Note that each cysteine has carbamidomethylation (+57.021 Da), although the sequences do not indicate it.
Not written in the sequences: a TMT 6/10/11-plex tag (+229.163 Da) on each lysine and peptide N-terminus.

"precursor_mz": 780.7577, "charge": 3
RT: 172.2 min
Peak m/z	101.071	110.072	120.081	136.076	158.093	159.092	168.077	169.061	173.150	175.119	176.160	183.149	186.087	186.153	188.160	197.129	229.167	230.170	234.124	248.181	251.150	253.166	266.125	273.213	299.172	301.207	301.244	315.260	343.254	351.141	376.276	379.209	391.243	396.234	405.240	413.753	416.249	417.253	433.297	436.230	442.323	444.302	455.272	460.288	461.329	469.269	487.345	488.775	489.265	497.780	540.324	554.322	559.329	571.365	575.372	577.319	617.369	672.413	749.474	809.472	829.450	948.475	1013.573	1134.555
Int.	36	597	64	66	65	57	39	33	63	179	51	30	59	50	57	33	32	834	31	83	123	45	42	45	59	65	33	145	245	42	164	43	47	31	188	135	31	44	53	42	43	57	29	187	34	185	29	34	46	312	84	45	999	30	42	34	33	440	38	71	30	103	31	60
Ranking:
1. LTDLHQGIVWGTNTDLTAR, very strong
Monoisotopic mass: 2339.2436 Da
Precursor error: +3.3 ppm
Intensity explained: 75%
Bond coverage: 12 of 18
Protein: Sulfolipid biosynthesis protein (SQD1, R1D6P9)
Position in protein: 265-283
Measured neutral mass: 2339.251 Da
Peak annotations: 175.12 (y1); 460.29 (y4); 948.48 (y9); 1134.56 (y10); 343.25 (b1); 444.30 (b2); 559.33 (b3); 672.41 (b4); 809.47 (b5); 405.24 (b5²⁺); 469.27 (b6²⁺); 497.78 (b7²⁺); 554.32 (b8²⁺); 158.09 (y1-NH3); 396.23 (b5-H2O²⁺); 488.78 (b7-H2O²⁺); 489.27 (b7-NH3²⁺); 315.26 (a1); 186.09 (QG internal); 251.15 (LH internal); 266.13 (HQ internal); 299.17 (QGI internal); 379.21 (LHQ internal); 436.23 (LHQG internal); 101.07 (Q immonium); 110.07 (H immonium); 159.09 (W immonium); 230.17 (intact tag)

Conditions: Sample organism: Emiliania huxleyi. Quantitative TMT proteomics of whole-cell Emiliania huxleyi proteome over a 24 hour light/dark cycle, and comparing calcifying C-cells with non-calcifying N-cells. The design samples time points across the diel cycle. Cleaved with trypsin. Setup: Q Exactive HF, HCD.